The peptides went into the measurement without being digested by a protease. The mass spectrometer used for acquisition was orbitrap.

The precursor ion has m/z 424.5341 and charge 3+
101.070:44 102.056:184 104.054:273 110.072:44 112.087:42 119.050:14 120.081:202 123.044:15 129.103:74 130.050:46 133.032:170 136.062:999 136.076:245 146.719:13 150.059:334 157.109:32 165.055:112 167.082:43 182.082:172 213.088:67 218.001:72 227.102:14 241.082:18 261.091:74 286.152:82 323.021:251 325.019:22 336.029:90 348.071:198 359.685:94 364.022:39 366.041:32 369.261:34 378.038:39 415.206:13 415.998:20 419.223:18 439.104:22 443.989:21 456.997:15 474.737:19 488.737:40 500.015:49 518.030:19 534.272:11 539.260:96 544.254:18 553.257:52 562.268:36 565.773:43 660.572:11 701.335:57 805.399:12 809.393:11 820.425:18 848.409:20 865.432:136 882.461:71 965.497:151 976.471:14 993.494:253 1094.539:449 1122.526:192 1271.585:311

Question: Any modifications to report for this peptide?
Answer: The answer is no.

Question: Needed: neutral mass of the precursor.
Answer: The m/z less the proton mass (1.00728), all multiplied by 3, is 1270.580 Da.

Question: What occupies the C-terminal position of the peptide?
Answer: M, that is, methionine.

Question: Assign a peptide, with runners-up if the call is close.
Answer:
#1 REFERFQEM (secure)

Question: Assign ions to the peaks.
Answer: {"101.07": "immonium Q", "102.06": "immonium E", "104.05": "immonium M", "112.09": "immonium R-NH3", "120.08": "immonium F", "150.06": "y1+", "261.09": "y2-H2O+", "286.15": "b2+", "359.69": "b5++", "415.21": "b3-H2O+", "488.74": "b7-NH3++", "534.27": "a4+", "544.25": "b4-H2O+", "553.26": "b8-NH3++", "562.27": "b4+", "701.34": "b5-NH3+", "848.41": "b6-NH3+", "865.43": "b6+", "965.50": "a7+", "976.47": "b7-NH3+", "993.49": "b7+", "1094.54": "a8+", "1122.53": "b8+", "1271.59": "p+"}

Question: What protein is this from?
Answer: Phosphatidylinositol 4,5-bisphosphate 3-kinase catalytic subunit alpha isoform (PIK3CA, P42336), residues 975 to 983.

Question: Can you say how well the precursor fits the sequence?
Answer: The calculated m/z equals 424.5328; accordingly, the error equals +3.2 ppm.